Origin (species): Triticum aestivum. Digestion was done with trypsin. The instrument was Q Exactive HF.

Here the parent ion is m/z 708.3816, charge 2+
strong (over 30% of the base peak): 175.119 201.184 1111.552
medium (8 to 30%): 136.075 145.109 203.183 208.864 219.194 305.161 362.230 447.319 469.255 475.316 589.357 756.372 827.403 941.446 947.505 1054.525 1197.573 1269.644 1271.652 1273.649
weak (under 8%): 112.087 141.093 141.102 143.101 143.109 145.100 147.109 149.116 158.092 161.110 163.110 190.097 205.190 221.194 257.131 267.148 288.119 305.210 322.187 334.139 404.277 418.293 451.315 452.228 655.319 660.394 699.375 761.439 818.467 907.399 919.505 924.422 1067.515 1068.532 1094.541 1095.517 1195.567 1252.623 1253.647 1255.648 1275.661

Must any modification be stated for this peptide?
Modified: yes (an iTRAQ 8-plex tag on the N-terminus).

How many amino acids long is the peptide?
Peptide length = 10 residues.

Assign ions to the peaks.
y1 +R (175.119), y2 +F (322.187), y3 +F (469.255), y5 +GE (655.319), y6 +T (756.372), y7 +A (827.403), y8 +N (941.446), y9 +L (1054.525), b1 +[iTRAQ8plex]-G (362.230), b2 +L (475.316), b3 +N (589.357), b4 +A (660.394), b5 +T (761.439), b6 +G (818.467), b7 +E (947.505), y1-NH3 (158.092), y2-NH3 (305.161), y3-NH3 (452.228), y8-NH3 (924.422), a2 (447.319), parent-H2O²⁺ (699.375), internal-TGE (288.119), internal-GEF (334.139), imm. R-NH3 (112.087), whole tag (305.210)

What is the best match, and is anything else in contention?
[iTRAQ8plex]-GLNATGEFFR
Probability: 99%

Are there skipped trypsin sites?
No site was missed.